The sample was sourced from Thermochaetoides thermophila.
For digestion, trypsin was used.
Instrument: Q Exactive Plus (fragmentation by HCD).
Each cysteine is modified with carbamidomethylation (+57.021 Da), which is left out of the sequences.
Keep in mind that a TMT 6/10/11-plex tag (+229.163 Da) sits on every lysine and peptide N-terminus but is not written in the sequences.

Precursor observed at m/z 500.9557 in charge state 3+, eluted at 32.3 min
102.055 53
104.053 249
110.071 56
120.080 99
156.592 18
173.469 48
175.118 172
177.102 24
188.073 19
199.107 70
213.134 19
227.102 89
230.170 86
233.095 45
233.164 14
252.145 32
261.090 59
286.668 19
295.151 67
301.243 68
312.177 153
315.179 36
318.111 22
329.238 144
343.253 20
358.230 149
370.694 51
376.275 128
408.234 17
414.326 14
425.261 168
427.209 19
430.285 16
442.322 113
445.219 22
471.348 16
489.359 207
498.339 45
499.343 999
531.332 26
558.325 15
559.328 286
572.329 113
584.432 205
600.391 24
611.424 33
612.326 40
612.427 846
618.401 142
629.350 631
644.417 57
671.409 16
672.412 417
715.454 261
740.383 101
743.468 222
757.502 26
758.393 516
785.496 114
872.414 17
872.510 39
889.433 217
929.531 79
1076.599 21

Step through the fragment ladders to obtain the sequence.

Given a precursor m/z of 500.9557 and a charge of 3+, the neutral mass equals 1499.845 Da.

Stepping through the y ions from the C-terminus, beginning from water plus a proton (19.018):
y1 175.118: +156.100 = R
y2 312.177: +137.059 = H
y3 425.261: +113.084 = L/I
y4 572.329: +147.068 = F
y5 629.350: +57.021 = G
y6 758.393: +129.043 = E
y7 889.433: +131.040 = M
How far from the last y ion to MH+? 611.42 = a stretch that the mass alone does not identify

The b-ion series, read from the N-terminus, with a start of 1.007 (one proton):
b1 329.238: +328.231 = V with the terminal +229.16
b2 442.322: +113.084 = L/I
b3 499.343: +57.021 = G
b4 612.427: +113.084 = L/I
b5 743.468: +131.041 = M
b6 872.510: +129.042 = E
b7 929.531: +57.021 = G
b8 1076.599: +147.068 = F
Last b -> MH+ - H2O (whole peptide): 406.24 = a stretch that the mass alone does not identify

It matches VIGIMEGFIHR, which is 1499.849 Da by calculation. Note that the steps do not separate L from I.

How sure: near certain, 99%
Ions assigned: b3 at 499.343 | b4 at 612.427 | y5 at 629.350 | y6 at 758.393 | imm. M at 104.053 | b5 at 743.468 | y7 at 889.433 | a4 at 584.432 | y1 at 175.118 | y3 at 425.261 | y2 at 312.177 | b1 at 329.238 | b2 at 442.322 | y4 at 572.329 | y6-H2O at 740.383 | imm. F at 120.080 | intact tag at 230.170 | b7 at 929.531 | a1 at 301.243 | y2-NH3 at 295.151 | internal ME at 261.090 | imm. H at 110.071 | imm. E at 102.055 | y6-H2O 2+ at 370.694 | internal ME-CO at 233.095 | y5-NH3 at 612.326 | b6 at 872.510 | y5 2+ at 315.179 | y7 2+ at 445.219 | internal MEG at 318.111 | b8 at 1076.599 | y3 2+ at 213.134 | y4 2+ at 286.668 | y2 2+ at 156.592 | y7-NH3 at 872.414 | y3-NH3 at 408.234 | a3 at 471.348 | a2 at 414.326